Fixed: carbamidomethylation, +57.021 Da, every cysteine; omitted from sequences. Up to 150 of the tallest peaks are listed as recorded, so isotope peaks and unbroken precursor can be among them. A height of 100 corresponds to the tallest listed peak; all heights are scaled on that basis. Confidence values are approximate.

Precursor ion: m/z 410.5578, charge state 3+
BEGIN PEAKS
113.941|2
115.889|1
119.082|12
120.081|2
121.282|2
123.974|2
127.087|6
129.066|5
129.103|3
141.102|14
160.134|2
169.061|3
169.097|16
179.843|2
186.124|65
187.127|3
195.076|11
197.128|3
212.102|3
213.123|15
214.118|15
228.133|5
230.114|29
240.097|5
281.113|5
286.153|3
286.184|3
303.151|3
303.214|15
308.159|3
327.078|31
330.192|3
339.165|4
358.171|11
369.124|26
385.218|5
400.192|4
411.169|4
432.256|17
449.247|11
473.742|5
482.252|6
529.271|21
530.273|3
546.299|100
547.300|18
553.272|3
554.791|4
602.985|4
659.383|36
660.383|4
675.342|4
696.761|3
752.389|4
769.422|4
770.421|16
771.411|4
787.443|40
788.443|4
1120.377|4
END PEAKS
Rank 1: NVTQQINERK (99%)
Calculated mass: 1228.6524 Da | Backbone bonds with an ion: 6 of 9 | From protein: Rho guanine nucleotide exchange factor 9 (ARHGEF9, O43307) | Location: 279-288 | Precursor neutral mass: 1228.652 Da
Marked peaks: 129.103 [y1-H2O], 186.124 [a2], 187.127 [a2 M+1], 212.102 [internal TQ-H2O], 214.118 [b2], 228.133 [internal IN], 230.114 [internal TQ], 286.153 [internal ER], 286.184 [y2-NH3], 303.214 [y2], 330.192 [y5++], 358.171 [internal TQQ], 385.218 [y6-H2O++], 400.192 [internal NER], 432.256 [y3], 449.247 [y7-H2O++], 529.271 [y4-NH3], 530.273 [y4-NH3 M+1], 546.299 [y4], 547.300 [y4 M+1], 553.272 [b5-H2O], 659.383 [y5], 660.383 [y5 M+1], 770.421 [y6-NH3], 787.443 [y6], 788.443 [y6 M+1]

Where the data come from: Origin (species): Homo sapiens. Peptides were produced with trypsin as the protease. Frag. method: HCD.